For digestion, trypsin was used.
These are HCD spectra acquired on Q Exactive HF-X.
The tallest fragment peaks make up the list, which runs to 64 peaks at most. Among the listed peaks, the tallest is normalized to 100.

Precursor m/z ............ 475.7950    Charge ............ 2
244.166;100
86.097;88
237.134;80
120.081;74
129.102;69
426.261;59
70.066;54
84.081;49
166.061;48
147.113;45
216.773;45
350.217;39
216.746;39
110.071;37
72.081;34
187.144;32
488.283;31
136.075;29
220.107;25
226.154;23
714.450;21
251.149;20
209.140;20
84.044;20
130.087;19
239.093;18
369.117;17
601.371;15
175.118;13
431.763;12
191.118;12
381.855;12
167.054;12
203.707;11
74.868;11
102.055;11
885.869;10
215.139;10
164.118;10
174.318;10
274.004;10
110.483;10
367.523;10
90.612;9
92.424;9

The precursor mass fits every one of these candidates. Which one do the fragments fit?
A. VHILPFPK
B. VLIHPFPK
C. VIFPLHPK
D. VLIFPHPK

It's A: VHILPFPK.

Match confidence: confident
Fragment assignments:
70.066: immonium P
72.081: immonium V
84.081: immonium K-NH3
86.097: immonium L/I
110.071: immonium H
120.081: immonium F
129.102: y1-H2O
130.087: y1-NH3
147.113: y1
209.140: a2
226.154: y2-H2O
237.134: b2
244.166: y2
251.149: int. HI
350.217: b3
426.261: y7^2
488.283: y4
601.371: y5
714.450: y6